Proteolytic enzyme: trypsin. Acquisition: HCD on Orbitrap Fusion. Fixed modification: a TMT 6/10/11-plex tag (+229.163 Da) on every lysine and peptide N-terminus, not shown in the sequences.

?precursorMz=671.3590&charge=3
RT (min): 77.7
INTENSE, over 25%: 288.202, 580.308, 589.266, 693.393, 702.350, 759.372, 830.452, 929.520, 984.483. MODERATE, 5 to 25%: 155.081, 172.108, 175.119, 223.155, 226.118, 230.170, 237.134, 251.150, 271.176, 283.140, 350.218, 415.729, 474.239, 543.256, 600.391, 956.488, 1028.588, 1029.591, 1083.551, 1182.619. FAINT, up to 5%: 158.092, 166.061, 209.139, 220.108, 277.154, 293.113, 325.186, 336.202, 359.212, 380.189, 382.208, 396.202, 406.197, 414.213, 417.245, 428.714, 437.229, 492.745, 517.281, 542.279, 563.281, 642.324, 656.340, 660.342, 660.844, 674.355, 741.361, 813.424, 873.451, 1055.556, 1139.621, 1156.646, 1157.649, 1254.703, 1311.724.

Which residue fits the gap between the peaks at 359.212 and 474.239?
The peaks are 115.027 apart, matching aspartate (D) with residue mass 115.027.

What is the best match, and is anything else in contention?
EDDIGPQVVHIYEIR - secure

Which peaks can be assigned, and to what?
175.119 = y1 | 288.202 = y2 | 417.245 = y3 | 580.308 = y4 | 693.393 = y5 | 830.452 = y6 | 415.729 = y6(2+) | 929.520 = y7 | 1028.588 = y8 | 1156.646 = y9 | 359.212 = b1 | 474.239 = b2 | 589.266 = b3 | 702.350 = b4 | 759.372 = b5 | 984.483 = b7 | 1083.551 = b8 | 1182.619 = b9 | 660.342 = b10(2+) | 158.092 = y1-NH3 | 271.176 = y2-NH3 | 563.281 = y4-NH3 | 813.424 = y6-NH3 | 1139.621 = y9-NH3 | 741.361 = b5-H2O | 674.355 = a4 | 956.488 = a7 | 1055.556 = a8 | 155.081 = internal-GP | 209.139 = internal-VH-CO | 223.155 = internal-HI-CO | 226.118 = internal-PQ | 237.134 = internal-VH | 251.150 = internal-HI | 277.154 = internal-IY | 283.140 = internal-GPQ | 293.113 = internal-YE | 325.186 = internal-PQV | 336.202 = internal-VVH | 350.218 = internal-VHI | 382.208 = internal-GPQV | 406.197 = internal-IYE | 414.213 = internal-HIY | 543.256 = internal-HIYE | 230.170 = tag ion | 660.844 = b10(2+) 13C | 1029.591 = y8 13C | 1157.649 = y9 13C

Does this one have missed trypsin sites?
None were missed.